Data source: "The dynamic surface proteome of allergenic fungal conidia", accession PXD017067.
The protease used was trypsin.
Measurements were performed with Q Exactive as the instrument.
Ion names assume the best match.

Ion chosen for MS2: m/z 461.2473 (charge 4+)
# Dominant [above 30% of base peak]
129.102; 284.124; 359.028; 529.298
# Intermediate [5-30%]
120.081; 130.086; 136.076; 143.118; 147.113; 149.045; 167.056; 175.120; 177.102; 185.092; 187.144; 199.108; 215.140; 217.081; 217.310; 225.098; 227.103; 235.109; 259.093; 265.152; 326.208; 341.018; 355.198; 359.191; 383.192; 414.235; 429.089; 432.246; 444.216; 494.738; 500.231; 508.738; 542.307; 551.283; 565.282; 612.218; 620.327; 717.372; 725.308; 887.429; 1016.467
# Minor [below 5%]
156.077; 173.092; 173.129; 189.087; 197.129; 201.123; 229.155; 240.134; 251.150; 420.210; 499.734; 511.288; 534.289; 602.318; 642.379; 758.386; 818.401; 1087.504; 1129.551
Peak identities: 147.11 -> y1 +K, 432.25 -> y4 +EGV, 529.30 -> y5 +P, 265.15 -> y5++, 642.38 -> y6 +I, 542.31 -> b4, 758.39 -> b6 +SE, 887.43 -> b7 +E, 444.22 -> b7++, 1016.47 -> b8 +E, 508.74 -> b8++, 1129.55 -> b9 +L, 565.28 -> b9++, 129.10 -> y1-H2O, 130.09 -> y1-NH3, 229.16 -> y2-NH3, 414.24 -> y4-H2O, 511.29 -> y5-H2O, 534.29 -> y10-NH3++, 499.73 -> b8-H2O++, 284.12 -> PEG internal, 383.19 -> PEGV internal, 136.08 -> imm Y
Assignment: KYIHSEEELAIPEGVK
Est. probability: 99%
Mods: none
Molecular formula: C83H132N20O27
Calculated monoisotopic mass: 1840.9571 Da
Error: +1.6 ppm
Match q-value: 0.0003
Order taken from the database: K1-H4, S5-E6, E13-V15